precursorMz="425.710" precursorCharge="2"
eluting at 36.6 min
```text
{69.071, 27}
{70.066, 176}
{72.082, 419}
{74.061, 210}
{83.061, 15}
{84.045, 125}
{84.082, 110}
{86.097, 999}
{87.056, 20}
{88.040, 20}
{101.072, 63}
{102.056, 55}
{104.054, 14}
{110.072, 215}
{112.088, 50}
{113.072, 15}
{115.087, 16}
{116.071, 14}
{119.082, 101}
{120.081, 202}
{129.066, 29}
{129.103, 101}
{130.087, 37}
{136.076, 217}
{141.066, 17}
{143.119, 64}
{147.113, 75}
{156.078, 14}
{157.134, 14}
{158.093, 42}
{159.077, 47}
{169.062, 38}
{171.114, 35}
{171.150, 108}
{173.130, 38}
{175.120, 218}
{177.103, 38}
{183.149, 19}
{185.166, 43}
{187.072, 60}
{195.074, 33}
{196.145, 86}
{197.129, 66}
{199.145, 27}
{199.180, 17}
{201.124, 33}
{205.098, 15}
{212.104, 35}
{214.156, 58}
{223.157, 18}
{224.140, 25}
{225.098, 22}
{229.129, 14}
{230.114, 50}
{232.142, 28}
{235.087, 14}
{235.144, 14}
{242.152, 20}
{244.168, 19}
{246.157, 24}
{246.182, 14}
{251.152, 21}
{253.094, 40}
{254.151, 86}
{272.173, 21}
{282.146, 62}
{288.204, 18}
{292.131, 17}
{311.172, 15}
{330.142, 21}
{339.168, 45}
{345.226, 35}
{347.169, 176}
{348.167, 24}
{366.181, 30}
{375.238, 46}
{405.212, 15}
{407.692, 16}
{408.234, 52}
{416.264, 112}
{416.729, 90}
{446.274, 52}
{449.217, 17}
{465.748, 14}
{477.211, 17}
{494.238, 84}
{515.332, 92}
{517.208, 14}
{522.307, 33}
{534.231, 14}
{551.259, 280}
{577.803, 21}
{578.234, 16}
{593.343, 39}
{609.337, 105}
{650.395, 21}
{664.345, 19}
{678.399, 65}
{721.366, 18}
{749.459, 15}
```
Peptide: EGIGFGDR
Conf.: very strong, 99%
Modified residues: none
Elemental formula: C36H55N11O13
Monoisotopic mass: 849.3981 Da
Bonds covered: 6 of 7
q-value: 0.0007
Residues the ladder does not order: G6-D7
Peak identities: 84.045 is Imm-E-H2O | 86.097 is Imm-L/I | 88.040 is Imm-D | 102.056 is a1 | 112.088 is Imm-R-NH3 | 120.081 is Imm-F | 158.093 is y1-NH3 | 159.077 is a2 | 169.062 is b2-H2O | 175.120 is y1 | 187.072 is b2 | 282.146 is b3-H2O | 330.142 is y3-NH3 | 339.168 is b4-H2O | 347.169 is y3 | 477.211 is y4-NH3 | 494.238 is y4 | 534.231 is y5-NH3 | 551.259 is y5 | 664.345 is y6 | 721.366 is y7

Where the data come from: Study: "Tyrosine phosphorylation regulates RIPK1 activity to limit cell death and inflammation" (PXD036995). Origin (species): Homo sapiens. Experimental condition: strain: HEK293T; material: cells; genotype: overexpression of Flag-tagged human RIPK1; treatment: anti-Flag pull-down of Flag-RIPK1; extract: anti-Flag immunoprecipitate, in-gel tryptic digest. The proteins were cleaved with trypsin. Data were collected with HCD fragmentation on Orbitrap Fusion.